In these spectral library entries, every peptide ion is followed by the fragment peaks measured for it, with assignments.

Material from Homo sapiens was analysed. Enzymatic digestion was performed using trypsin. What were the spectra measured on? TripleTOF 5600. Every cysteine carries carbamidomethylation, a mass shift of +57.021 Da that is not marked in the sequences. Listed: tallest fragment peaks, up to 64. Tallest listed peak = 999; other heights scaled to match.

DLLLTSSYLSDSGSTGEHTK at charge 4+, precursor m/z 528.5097
```
201.124 (999) = a2
86.099 (927) = Imm-L/I
229.122 (888) = b2
136.076 (660) = Imm-Y
342.204 (657) = b3
201.135 (632)
1105.479 (527) = y11
609.800 (512)
672.325 (500) = y6
571.286 (465) = y5
553.246 (426) = y11 2+
759.398 (408)
199.185 (397)
385.211 (361)
816.365 (361)
903.412 (361) = y9
903.449 (361)
717.396 (358)
1018.435 (358) = y10
778.355 (337) = y15 2+
223.114 (330)
452.216 (329) = y9 2+
660.381 (310)
691.330 (305)
798.398 (305)
828.883 (299) = y16 2+
816.416 (296)
534.233 (293)
203.071 (293)
575.284 (293)
1105.529 (293)
712.396 (269) = b7-H2O
672.354 (260)
675.331 (245)
609.769 (231)
759.367 (229) = y7
464.255 (228)
694.401 (228)
519.271 (228)
553.275 (228) = y5-H2O
599.287 (228)
556.360 (216)
434.200 (207)
120.084 (198)
215.145 (196)
706.319 (196)
129.104 (195) = y1-H2O
455.284 (195) = b4
498.250 (195)
654.337 (195)
857.442 (195)
625.377 (171)
656.288 (171)
678.343 (171)
750.413 (171)
248.167 (166)
622.316 (164)
258.121 (163)
298.148 (163)
399.193 (163)
777.351 (163)
559.304 (163)
893.509 (163)
```
Certainty: very strong